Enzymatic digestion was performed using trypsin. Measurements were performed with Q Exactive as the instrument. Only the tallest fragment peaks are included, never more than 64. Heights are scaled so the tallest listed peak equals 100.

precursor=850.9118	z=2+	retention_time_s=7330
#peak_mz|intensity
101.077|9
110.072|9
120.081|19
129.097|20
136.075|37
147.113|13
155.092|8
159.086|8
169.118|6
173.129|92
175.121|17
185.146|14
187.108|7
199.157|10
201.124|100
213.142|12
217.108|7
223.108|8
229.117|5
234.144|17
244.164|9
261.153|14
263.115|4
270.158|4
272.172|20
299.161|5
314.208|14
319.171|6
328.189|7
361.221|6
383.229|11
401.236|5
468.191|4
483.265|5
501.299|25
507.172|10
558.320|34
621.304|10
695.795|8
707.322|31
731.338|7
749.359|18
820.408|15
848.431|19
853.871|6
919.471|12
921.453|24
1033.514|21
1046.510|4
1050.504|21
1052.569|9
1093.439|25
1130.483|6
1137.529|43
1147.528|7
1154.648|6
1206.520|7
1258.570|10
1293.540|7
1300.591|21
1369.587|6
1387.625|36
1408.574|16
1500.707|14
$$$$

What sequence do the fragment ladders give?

A precursor at m/z 850.9118 with charge 2+ means a neutral mass of 1699.809 Da.

The y series is read from the C-terminus and starts from water plus a proton (19.018):
y1 147.113: +128.095 = K
y2 234.144: +87.031 = S
y? 501.299: +267.155 = a gap, not read here
y? 558.320: +57.021 = G
y? 707.322: +149.002 = C(+45.99)
y? 820.408: +113.086 = L/I
y? 921.453: +101.045 = T
y? 1050.504: +129.051 = E
y? 1137.529: +87.025 = S
y? 1300.591: +163.062 = Y
y? 1387.625: +87.034 = S
y? 1500.707: +113.082 = L/I
What remains between the final y ion and the whole peptide (MH+)? 200.11 = a gap that fits L/I + S, or T + V (order open)

b ions read from the N-terminal end; the starting point is a proton (1.007):
b2 201.124: +200.117 = a gap that fits L/I + S, or T + V (order open)
b3 314.208: +113.084 = L/I
b4 401.236: +87.028 = S

That gives (200.117 Da)LSYSETLC[Methylthio]G(267.155 Da)SK; these steps do not settle the rest. Leu and Ile weigh the same, so both are written L.

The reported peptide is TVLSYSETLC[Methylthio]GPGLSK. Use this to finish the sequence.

TV weighs 200.116, for the gap of 200.117.
PGL weighs 267.158, for the gap of 267.155.
Calculated mass 1699.816 Da; observed 1699.809 Da.

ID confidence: 0.99
Fragment ions: 147.11 (y1+), 234.14 (y2+), 501.30 (y5+), 558.32 (y6+), 707.32 (y7+), 820.41 (y8+), 921.45 (y9+), 1050.50 (y10+), 1137.53 (y11+), 1300.59 (y12+), 1387.63 (y13+), 1500.71 (y14+), 201.12 (b2+), 314.21 (b3+), 401.24 (b4+), 383.23 (b4-H2O+), 173.13 (a2+), 136.08 (immonium Y)